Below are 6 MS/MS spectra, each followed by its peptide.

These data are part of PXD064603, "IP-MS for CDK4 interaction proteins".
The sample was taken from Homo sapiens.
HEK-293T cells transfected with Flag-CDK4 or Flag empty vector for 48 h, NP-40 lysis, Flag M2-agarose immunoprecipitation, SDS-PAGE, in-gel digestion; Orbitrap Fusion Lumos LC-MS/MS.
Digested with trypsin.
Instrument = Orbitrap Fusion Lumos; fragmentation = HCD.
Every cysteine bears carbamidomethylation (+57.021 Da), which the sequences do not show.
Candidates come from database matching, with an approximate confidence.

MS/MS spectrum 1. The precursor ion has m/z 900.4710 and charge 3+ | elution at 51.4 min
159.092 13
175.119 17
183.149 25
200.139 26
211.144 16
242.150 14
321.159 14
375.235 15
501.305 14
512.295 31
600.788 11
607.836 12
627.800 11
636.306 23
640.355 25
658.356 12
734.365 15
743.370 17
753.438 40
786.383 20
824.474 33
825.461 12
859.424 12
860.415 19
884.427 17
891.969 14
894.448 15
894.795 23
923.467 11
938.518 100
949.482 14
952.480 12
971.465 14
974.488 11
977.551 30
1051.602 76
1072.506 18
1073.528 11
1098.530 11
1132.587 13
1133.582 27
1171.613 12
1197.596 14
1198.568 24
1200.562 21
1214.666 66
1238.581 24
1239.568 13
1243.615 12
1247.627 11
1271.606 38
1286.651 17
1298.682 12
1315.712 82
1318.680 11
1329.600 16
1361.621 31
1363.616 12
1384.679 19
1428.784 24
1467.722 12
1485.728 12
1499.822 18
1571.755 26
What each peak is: {"175.119": "y1 +R", "375.235": "y3 +SI", "512.295": "y4 +H", "640.355": "y5 +Q", "753.438": "y6 +L", "824.474": "y7 +A", "938.518": "y8 +N", "1051.602": "y9 +L", "1214.666": "y10 +Y", "607.836": "y10^2", "1315.712": "y11 +T", "658.356": "y11^2", "1428.784": "y12 +L", "1499.822": "y13 +A", "884.427": "b8", "971.465": "b9 +S", "1072.506": "b10 +T", "1200.562": "b11 +Q", "600.788": "b11^2", "1271.606": "b12 +A", "636.306": "b12^2", "1384.679": "b13 +L", "1485.728": "b14 +T", "743.370": "b14^2", "1298.682": "y11-NH3", "1467.722": "b14-H2O", "734.365": "b14-H2O^2", "1197.596": "b22-H2O^2", "1243.615": "a12", "894.795": "prec-NH3^3", "242.150": "int(LQ)", "159.092": "immonium W"}
ID: KPDVNWGSSTQALTYLNALQHSIR - 99%

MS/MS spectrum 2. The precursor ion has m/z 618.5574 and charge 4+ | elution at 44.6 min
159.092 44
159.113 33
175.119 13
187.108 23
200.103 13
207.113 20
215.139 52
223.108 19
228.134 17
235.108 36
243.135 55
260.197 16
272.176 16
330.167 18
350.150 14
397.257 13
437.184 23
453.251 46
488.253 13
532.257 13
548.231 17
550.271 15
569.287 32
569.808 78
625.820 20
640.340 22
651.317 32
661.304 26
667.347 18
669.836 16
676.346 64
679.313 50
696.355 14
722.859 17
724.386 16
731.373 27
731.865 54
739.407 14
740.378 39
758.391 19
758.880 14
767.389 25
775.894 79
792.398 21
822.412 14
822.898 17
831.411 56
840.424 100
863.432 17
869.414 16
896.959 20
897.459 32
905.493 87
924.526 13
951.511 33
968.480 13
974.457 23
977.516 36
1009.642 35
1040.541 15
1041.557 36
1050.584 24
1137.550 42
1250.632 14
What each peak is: {"260.197": "y2 +LK", "397.257": "y3 +H", "640.340": "y5 +NE", "739.407": "y6 +V", "977.516": "y8 +HT", "1137.550": "y9 +C", "569.287": "y9^2", "1250.632": "y10 +L", "625.820": "y10^2", "676.346": "y11^2 +T", "740.378": "y12^2 +Q", "775.894": "y13^2 +A", "840.424": "y14^2 +E", "896.959": "y15^2 +I", "243.135": "b2 +LE", "330.167": "b3 +S", "679.313": "b5 +YW", "792.398": "b6 +I", "667.347": "y11-H2O^2", "731.373": "y12-H2O^2", "731.865": "y12-NH3^2", "767.389": "y13-NH3^2", "831.411": "y14-H2O^2", "661.304": "b5-H2O", "974.457": "b8-H2O", "215.139": "a2", "651.317": "a5", "200.103": "int(AQ)", "350.150": "int(YW)", "437.184": "int(SYW)", "550.271": "int(SYWI)", "159.092": "immonium W", "897.459": "y15^2 iso1"}
ID: LESYWIEAQTLCHTVNEHLK - 99%

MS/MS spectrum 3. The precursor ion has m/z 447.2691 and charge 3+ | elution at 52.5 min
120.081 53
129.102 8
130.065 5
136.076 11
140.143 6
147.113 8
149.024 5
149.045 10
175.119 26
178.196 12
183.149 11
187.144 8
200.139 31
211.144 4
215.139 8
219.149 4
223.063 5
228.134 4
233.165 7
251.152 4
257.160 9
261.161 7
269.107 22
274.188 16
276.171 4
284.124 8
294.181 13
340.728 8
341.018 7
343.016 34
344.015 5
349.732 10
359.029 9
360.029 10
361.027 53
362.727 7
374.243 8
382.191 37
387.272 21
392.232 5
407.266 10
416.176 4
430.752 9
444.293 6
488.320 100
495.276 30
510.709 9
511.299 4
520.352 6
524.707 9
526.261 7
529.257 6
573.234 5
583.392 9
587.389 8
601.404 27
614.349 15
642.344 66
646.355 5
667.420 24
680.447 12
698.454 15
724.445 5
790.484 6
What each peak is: {"175.119": "y1 +R", "274.188": "y2 +V", "387.272": "y3 +L", "488.320": "y4 +T", "601.404": "y5 +L", "698.454": "y6 +P", "349.732": "y6^2", "269.107": "b2 +MH", "382.191": "b3 +L", "495.276": "b4 +L", "642.344": "b5 +F", "257.160": "y2-NH3", "583.392": "y5-H2O", "680.447": "y6-H2O", "340.728": "y6-H2O^2", "614.349": "a5", "183.149": "int(PL-CO)", "187.144": "int(LT-CO)", "211.144": "int(PL)", "215.139": "int(LT)", "233.165": "int(LF-CO)", "251.152": "int(HL)", "261.161": "int(LF)", "374.243": "int(LLF)", "120.081": "immonium F"}
ID: MHLLFPLTLVR - 99%

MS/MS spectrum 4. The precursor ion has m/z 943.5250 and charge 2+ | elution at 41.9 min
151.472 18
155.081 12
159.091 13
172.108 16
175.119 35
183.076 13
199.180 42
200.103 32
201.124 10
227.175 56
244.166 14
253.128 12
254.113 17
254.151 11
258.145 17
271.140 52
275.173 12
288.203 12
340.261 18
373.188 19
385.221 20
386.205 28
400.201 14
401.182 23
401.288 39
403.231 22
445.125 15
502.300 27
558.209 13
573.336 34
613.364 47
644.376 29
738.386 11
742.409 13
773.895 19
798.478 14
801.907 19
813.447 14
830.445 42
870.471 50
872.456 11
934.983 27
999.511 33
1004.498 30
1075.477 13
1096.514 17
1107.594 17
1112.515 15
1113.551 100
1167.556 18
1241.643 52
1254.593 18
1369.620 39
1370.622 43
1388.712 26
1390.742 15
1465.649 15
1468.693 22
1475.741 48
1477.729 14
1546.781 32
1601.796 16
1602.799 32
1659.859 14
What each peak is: {"175.119": "y1 +R", "288.203": "y2 +I", "401.288": "y3 +L", "613.364": "y5 +PD", "742.409": "y6 +E", "813.447": "y7 +A", "870.471": "y8 +G", "999.511": "y9 +E", "1113.551": "y10 +N", "1241.643": "y11 +K", "1388.712": "y12 +F", "1475.741": "y13 +S", "738.386": "y13^2", "1546.781": "y14 +A", "773.895": "y14^2", "1659.859": "y15 +L", "830.445": "y15^2", "227.175": "b2 +LL", "340.261": "b3 +L", "1096.514": "y10-NH3", "199.180": "a2"}
ID: LLLASFKNEGAEPDLIR - 99%

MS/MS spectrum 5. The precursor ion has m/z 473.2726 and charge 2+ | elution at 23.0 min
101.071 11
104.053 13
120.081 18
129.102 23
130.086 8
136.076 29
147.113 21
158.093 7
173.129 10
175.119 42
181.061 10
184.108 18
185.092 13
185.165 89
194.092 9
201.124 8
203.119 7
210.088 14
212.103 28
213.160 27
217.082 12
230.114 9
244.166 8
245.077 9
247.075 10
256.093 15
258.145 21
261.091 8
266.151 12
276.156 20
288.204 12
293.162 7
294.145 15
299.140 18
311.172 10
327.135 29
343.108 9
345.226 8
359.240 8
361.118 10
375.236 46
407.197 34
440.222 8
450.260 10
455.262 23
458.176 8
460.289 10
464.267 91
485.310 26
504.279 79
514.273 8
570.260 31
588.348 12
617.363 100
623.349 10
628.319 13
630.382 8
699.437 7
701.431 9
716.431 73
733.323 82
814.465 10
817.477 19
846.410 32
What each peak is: {"175.119": "y1 +R", "288.204": "y2 +I", "375.236": "y3 +S", "504.279": "y4 +E", "617.363": "y5 +L", "716.431": "y6 +V", "817.477": "y7 +T", "230.114": "b2 +QT", "158.093": "y1-NH3", "212.103": "b2-H2O", "311.172": "b3-H2O", "101.071": "a1", "464.267": "prec-H2O^2"}
ID: QTVLESIR - 99%

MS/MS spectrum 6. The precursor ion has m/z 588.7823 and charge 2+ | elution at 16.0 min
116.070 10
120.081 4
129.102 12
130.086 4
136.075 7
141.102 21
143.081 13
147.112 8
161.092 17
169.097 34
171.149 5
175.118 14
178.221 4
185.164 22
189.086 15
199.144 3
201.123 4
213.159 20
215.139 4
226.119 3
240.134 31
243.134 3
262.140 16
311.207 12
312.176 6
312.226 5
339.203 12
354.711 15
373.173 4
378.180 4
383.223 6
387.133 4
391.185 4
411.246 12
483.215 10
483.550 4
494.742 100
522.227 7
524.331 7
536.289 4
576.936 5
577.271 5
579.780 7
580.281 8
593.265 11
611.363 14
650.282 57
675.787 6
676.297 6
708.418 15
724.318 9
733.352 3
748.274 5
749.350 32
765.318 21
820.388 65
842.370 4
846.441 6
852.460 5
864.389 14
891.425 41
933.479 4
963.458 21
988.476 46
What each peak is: {"147.112": "y1 +K", "262.140": "y2 +D", "391.185": "y3 +E", "522.227": "y4 +M", "593.265": "y5 +A", "650.282": "y6 +G", "749.350": "y7 +V", "820.388": "y8 +A", "891.425": "y9 +A", "988.476": "y10 +P", "494.742": "y10^2", "189.086": "b2 +ST", "129.102": "y1-H2O", "130.086": "y1-NH3", "373.173": "y3-H2O", "161.092": "a2", "579.780": "prec-H2O^2", "141.102": "int(PA-CO)", "143.081": "int(AA)", "169.097": "int(PA)", "240.134": "int(PAA)", "339.203": "int(PAAV)", "580.281": "prec-H2O^2 iso1"}
ID: STPAAVGAMEDK - 99%